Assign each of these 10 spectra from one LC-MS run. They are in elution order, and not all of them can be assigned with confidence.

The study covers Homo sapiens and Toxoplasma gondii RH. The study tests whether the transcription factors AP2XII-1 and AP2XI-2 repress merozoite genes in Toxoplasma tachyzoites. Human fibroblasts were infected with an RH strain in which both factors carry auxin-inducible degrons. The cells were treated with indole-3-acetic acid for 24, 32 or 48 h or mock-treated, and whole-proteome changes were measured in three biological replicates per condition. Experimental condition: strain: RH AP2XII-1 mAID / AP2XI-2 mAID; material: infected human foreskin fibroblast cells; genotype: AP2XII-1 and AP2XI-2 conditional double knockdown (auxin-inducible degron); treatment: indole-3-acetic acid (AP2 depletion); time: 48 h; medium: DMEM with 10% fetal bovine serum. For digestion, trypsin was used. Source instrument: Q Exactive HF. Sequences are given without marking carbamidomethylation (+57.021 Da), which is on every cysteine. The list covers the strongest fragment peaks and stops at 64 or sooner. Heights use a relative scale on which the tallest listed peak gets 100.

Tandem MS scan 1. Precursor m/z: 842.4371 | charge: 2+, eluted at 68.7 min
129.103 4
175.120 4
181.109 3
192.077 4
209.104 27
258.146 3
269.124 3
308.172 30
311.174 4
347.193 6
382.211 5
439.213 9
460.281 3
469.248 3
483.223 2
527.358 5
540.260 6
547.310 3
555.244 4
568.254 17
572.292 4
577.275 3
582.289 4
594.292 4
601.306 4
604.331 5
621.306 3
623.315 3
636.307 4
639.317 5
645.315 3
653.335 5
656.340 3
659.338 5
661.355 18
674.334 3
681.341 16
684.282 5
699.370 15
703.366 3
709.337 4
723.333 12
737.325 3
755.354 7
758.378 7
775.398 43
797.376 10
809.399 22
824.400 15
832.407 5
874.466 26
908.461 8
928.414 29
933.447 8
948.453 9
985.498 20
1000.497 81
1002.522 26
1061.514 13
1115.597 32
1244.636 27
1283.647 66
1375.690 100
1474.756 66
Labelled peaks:
  129.10 y1-18
  181.11 a2
  209.10 b2
  258.15 y2-18
  308.17 b3
  347.19 y3
  439.21 b4
  460.28 y4
  540.26 a5
  547.31 y5
  568.25 b5
  604.33 y6
  661.36 y7
  681.34 b6
  758.38 y8-17
  775.40 y8
  809.40 b7
  874.47 y9
  908.46 b8
  985.50 y10-17
  1002.52 y10
  1061.51 b10-18
  1115.60 y11
  1244.64 y12
  1375.69 y13
  1474.76 y14
Likeliest peptide: AHVMEIQVNGGSIAEK selected as M+1 - firm
Chemical formula: C71H119N21O24S; Intensity explained: 60%

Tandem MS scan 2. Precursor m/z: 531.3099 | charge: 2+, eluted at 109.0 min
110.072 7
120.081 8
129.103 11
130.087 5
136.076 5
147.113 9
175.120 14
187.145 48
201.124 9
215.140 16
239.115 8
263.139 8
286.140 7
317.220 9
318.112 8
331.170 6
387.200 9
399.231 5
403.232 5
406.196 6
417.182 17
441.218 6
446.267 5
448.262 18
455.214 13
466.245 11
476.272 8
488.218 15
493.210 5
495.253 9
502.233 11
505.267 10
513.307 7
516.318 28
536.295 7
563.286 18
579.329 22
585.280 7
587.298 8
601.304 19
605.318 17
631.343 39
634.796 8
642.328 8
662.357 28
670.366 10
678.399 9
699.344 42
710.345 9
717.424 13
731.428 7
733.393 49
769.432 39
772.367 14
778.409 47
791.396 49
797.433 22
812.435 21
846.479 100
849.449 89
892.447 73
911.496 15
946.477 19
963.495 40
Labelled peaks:
  129.10 y1-18
  130.09 y1-17
  147.11 y1
  187.15 a2
  215.14 b2
  286.14 internal-AVD
  317.22 y3
  318.11 internal-DMA
  417.18 internal-AVDM
  448.26 y4
  563.29 y5
  662.36 y6
  733.39 y7
  797.43 b8-18
  846.48 y8
Likeliest peptide: TILAVDMAVK selected as M+1 - firm
Chemical formula: C47H85N11O14S; Intensity explained: 30%

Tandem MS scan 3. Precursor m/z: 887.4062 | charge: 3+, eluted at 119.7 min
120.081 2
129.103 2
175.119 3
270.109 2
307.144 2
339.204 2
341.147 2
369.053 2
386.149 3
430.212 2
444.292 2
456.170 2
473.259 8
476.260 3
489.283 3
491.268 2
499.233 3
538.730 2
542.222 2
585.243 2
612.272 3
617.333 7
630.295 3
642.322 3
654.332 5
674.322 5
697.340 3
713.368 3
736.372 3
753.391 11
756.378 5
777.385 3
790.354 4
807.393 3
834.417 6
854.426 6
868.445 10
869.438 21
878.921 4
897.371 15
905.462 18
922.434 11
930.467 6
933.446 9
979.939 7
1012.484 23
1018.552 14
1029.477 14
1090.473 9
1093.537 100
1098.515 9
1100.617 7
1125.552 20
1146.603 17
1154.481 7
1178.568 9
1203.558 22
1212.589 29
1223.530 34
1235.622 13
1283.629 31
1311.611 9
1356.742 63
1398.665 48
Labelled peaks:
  175.12 y1
  270.11 b3-18
  456.17 b5-17
  489.28 y4
  617.33 y5
  642.32 y11^2+
  736.37 y6-18
  756.38 y13^2+
  922.43 y16^2+
  979.94 y17^2+
  1012.48 y8
  1029.48 y18^2+
  1125.55 y9
  1212.59 y10
  1283.63 y11
  1398.67 y12
Likeliest peptide: DATNAEVDACTLDASIEEHQSNLR selected as M+1 - good
Chemical formula: C106H171N33O45S; Intensity explained: 30%

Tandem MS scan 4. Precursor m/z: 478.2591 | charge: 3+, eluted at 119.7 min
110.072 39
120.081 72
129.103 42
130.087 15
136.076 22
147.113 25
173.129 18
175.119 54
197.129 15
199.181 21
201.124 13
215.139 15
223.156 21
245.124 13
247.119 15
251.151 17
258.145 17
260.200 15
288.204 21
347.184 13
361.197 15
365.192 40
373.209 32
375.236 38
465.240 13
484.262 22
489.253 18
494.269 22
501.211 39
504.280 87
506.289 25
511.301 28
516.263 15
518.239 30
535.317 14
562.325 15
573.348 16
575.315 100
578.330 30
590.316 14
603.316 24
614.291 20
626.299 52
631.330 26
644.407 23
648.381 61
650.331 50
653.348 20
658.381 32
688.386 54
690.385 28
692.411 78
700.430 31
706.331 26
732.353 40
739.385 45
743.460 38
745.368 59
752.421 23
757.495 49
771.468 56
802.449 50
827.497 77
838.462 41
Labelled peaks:
  175.12 y1
  245.12 y2-17
  375.24 y3
  465.24 b8^2+
  501.21 b4-17
  504.28 y4
  506.29 y9-18^2+
  518.24 b4
  575.32 y5
  614.29 b5-17
  631.33 b5
  745.37 b6
  802.45 y7
Likeliest peptide: KGW[Dioxidation]NLNLAEISR - good
Chemical formula: C62H101N19O20; Intensity explained: 26%

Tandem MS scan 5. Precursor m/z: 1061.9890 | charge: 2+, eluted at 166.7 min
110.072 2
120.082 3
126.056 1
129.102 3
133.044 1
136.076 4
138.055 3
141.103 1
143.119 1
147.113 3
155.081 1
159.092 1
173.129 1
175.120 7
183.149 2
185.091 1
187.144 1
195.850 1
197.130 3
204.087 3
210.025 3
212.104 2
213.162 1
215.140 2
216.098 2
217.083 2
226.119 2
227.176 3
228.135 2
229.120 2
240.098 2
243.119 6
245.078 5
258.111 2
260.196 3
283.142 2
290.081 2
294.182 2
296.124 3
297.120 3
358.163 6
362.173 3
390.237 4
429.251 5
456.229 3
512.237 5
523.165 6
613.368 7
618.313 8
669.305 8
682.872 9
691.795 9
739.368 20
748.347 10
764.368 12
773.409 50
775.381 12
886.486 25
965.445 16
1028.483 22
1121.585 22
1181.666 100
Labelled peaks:
  129.10 y1-18
  133.04 Imm-C(cam)
  136.08 Imm-Y
  147.11 y1
  185.09 internal-PS
  197.13 internal-PV
  217.08 a2
  229.12 internal-DL
  245.08 b2
  260.20 y2
  290.08 internal-EC
  523.17 b4
  773.41 y7
  886.49 y8
  1181.67 y11
Likeliest peptide: DEYDECEPVVLPSVDDLK selected as M+1 - good
Chemical formula: C91H140N20O36S; Intensity explained: 46%

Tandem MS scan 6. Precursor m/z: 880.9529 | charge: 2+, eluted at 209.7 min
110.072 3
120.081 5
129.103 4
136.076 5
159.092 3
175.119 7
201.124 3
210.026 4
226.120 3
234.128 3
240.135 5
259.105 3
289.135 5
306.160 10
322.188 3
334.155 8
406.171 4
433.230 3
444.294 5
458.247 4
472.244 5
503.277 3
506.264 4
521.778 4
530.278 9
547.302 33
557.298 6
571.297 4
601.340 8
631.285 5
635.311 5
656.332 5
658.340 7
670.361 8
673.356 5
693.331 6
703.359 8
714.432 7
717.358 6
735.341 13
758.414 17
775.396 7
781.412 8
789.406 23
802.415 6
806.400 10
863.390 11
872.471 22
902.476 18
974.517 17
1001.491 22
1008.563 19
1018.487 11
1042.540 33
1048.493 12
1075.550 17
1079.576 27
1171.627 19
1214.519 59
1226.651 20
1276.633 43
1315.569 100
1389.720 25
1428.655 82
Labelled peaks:
  110.07 Imm-H
  120.08 Imm-F
  175.12 y1
  259.11 b3
  406.17 b4
  444.29 y4
  670.36 y6-17
  758.41 y7
  1008.56 y9
  1079.58 y10
  1226.65 y11
Likeliest peptide: SGNFQFAHLAQDVLGR selected as M+1 - fair

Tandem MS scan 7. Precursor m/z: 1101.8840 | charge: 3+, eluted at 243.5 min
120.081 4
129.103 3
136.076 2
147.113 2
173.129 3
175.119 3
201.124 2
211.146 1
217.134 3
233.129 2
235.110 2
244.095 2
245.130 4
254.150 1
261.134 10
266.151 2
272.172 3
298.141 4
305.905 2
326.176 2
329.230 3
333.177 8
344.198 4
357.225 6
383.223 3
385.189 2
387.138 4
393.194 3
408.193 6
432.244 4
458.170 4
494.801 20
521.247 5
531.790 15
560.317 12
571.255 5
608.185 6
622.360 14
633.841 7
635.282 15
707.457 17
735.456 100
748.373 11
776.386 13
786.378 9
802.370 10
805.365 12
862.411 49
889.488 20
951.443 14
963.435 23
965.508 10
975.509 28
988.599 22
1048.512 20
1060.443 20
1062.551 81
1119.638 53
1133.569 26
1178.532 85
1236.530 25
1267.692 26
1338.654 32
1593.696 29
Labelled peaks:
  120.08 Imm-F
  129.10 y1-18
  147.11 y1
  173.13 internal-TV-28
  201.12 internal-TV
  211.15 internal-LP
  244.10 internal-NE
  254.15 internal-PGV
  266.15 internal-PPA
  329.23 a3
  357.23 b3
  385.19 internal-PGVM
  494.80 b10^2+
  521.25 y4
  560.32 b11^2+
  622.36 b6
  635.28 y5
  707.46 a7
  735.46 b7
  748.37 y6
  862.41 y7
  889.49 b18-18^2+
  975.51 y8
  988.60 b10
  1119.64 b11
  1133.57 y10
  1593.70 y14
Likeliest peptide: RTVPPALPGVMFLSGGQSEEDASLNLNEMNK selected as M+2 - good
Chemical formula: C141H229N39O48S2; Intensity explained: 48%

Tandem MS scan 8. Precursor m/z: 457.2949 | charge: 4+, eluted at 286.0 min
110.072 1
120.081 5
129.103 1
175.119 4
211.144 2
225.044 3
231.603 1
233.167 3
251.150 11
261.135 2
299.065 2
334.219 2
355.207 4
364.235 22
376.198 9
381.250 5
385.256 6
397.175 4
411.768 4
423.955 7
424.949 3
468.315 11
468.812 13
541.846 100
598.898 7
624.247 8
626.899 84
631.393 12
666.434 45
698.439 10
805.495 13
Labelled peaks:
  110.07 Imm-H
  120.08 Imm-F
  175.12 y1
  211.14 internal-LP
  251.15 b2
  364.24 b3
  381.25 internal-LPIG
  385.26 y3
  411.77 y7^2+
  468.32 y8^2+
  541.85 y9^2+
  626.90 y11^2+
  631.39 b6
  666.43 y6
Likeliest peptide: LHLPIGLFIRPLAPIR - firm
Chemical formula: C89H148N24O17; Intensity explained: 77%

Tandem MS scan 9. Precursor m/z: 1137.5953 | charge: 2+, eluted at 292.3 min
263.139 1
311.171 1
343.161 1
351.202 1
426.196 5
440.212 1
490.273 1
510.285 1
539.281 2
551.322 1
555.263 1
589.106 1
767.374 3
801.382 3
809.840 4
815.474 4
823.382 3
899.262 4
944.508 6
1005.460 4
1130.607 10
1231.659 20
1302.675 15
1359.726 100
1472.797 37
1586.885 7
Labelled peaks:
  311.17 internal-PVN
  343.16 internal-NDL
  426.20 internal-PVND
  539.28 internal-PVNDL
  555.26 b5-18
  801.38 b7
  815.47 y7
  944.51 y8
  1130.61 y10
  1231.66 y11
  1359.73 y13
  1472.80 y14
Likeliest peptide: DFPVNDLLGATSVEQLTQAVR selected as M+1 - good
Chemical formula: C99H161N27O34; Intensity explained: 80%

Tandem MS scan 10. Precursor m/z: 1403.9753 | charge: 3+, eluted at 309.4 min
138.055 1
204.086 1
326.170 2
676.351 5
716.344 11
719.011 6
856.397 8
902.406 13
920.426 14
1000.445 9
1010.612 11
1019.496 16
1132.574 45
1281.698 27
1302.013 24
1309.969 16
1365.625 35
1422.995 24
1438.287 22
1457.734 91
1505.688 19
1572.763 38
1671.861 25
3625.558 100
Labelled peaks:
  326.17 internal-PEV
  676.35 y6
  716.34 b6
  902.41 b8
  920.43 y8
  1019.50 y9
  1132.57 y10
  1457.73 y13
  1572.76 y14
Likeliest peptide: KDEETLGETGECGVGDAQAGEGFAEVDPEVLVEDLDEATK selected as M+1 - tentative